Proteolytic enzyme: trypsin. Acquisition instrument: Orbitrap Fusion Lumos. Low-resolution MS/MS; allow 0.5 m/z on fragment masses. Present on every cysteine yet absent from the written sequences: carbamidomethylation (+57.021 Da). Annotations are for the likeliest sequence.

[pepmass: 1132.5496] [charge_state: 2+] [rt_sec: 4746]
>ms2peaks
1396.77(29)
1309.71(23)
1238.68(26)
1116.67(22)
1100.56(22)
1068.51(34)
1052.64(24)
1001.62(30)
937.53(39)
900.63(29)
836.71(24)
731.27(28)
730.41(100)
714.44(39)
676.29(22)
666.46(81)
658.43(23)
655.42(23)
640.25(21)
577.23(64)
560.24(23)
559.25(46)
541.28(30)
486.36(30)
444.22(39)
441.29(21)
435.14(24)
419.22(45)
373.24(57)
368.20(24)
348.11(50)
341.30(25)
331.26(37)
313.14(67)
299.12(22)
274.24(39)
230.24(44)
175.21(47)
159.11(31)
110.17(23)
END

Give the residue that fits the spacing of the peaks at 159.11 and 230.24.
The gap comes to 71.13. The residue that fits is alanine (A), residue mass 71.04.

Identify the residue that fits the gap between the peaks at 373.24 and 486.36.
A difference of 113.12 is observed; it matches leucine or isoleucine (L/I), residue mass 113.08.

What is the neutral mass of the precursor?
The m/z less the proton mass (1.00728), all multiplied by 2, is 2263.085 Da.

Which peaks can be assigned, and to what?
175.21 (y1), 274.24 (y2), 373.24 (y3), 486.36 (y4), 730.41 (y6), 900.63 (y8), 1001.62 (y9), 1116.67 (y10), 159.11 (b2), 230.24 (b3), 331.26 (b4), 577.23 (b6), 676.29 (b7), 313.14 (b4-H2O), 444.22 (b5-H2O), 559.25 (b6-H2O), 658.43 (b7-H2O), 560.24 (b6-H2O M+1), 731.27 (y6 M+1)

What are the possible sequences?
SAATMDVQSAADDTGLPM[Oxidation]LVVR
Estimated probability: 0.99

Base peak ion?
Assignment for m/z 730.41: y6, i.e. the last 6 residues (PMLVVR), charge 1+.

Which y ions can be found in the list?
y1, y2, y3, y4, y6, y8, y9 and y10.

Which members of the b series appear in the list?
b2, b3, b4, b6 and b7.

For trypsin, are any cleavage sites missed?
Count: 0.